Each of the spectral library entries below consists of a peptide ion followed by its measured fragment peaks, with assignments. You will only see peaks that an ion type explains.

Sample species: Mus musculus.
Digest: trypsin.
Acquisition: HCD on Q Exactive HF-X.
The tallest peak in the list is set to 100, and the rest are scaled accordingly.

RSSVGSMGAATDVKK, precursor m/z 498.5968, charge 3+
(104.05, 26%) <M immonium>
(129.10, 100%) <y1-H2O>
(130.09, 12%) <y1-NH3>
(147.11, 15%) <y1>
(166.09, 14%) <b3++>
(487.26, 11%) <b5>
(556.28, 14%) <b6-H2O>
(574.30, 39%) <b6>
(590.35, 13%) <y5>
(661.39, 21%) <y6>
(732.42, 10%) <y7>
(762.35, 16%) <b8>
(789.45, 29%) <y8>
How sure: almost certain